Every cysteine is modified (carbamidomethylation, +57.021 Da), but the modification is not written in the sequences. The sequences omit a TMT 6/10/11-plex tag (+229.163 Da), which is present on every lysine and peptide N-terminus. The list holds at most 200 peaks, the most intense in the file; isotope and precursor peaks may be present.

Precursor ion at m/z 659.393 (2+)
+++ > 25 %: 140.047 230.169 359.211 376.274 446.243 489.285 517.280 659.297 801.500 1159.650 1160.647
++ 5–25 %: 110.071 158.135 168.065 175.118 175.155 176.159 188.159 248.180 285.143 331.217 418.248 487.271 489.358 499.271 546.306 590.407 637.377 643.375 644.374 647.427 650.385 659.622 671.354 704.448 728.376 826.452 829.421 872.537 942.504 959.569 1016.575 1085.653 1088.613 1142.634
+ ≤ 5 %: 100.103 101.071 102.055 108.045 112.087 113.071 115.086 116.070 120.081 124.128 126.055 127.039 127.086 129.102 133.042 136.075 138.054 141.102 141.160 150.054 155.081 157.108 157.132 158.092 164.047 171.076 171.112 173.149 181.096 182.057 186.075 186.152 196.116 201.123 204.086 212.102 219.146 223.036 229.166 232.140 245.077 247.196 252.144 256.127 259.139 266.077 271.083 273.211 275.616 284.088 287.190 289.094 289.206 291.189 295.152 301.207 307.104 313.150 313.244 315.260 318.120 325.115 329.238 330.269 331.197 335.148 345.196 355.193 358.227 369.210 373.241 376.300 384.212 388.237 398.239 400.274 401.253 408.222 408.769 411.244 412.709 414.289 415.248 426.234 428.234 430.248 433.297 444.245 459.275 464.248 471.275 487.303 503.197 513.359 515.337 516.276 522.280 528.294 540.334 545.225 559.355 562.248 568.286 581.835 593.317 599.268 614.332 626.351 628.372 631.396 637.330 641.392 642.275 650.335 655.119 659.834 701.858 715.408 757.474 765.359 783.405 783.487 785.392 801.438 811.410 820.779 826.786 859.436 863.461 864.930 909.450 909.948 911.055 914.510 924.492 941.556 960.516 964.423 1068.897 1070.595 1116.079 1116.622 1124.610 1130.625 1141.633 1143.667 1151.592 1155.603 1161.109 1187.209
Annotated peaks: y1 (376.274); y2 (489.358); y3 (590.407); y4 (647.427); y5 (704.448); y6 (801.500); y6²⁺ (401.253); y7 (872.537); y8 (959.569); b1 (359.211); b2 (446.243); b3 (517.280); b4 (614.332); b5 (671.354); b6 (728.376); b7 (829.421); b8 (942.504); y6-H2O (783.487); y8-H2O (941.556); b2-H2O (428.234); b3-H2O (499.271); b7-H2O (811.410); b8-H2O (924.492); a1 (331.217); a2 (418.248); a3 (489.285); a8 (914.510); precursor-H2O²⁺ (650.385); int PG-CO (127.086); int PG (155.081); int PGG (212.102); int SAP (256.127); int SAPG (313.150); int PGGTL (426.234); immonium E (102.055); cleaved tag (230.169)
ID: ESAPGGTLK
Estimated confidence: confident, 99%
Close rivals: none
Molecular formula: C52[13C]8H102N12[15N]2O18 | Calculated monoisotopic mass: 1316.7706 Da | Share of listed intensity explained: 50% | Backbone bonds with an ion: 8 of 8 | Protein: Afadin (NEMVEDRAFT_v1g174672, A7SV26) | Position in protein: 225-233 | Taxon: Nematostella vectensis | Measured neutral mass: 1316.771 Da | Order not fixed by the main ion series: none

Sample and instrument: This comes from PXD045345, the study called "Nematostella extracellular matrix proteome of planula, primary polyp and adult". Species of origin: Nematostella vectensis. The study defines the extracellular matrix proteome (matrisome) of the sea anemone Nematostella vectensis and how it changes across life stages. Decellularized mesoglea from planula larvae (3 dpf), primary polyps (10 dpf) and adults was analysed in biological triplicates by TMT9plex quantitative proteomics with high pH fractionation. Recorded for this sample: material: decellularized mesoglea (extracellular matrix). Digestion was done with trypsin. Measured on Q Exactive.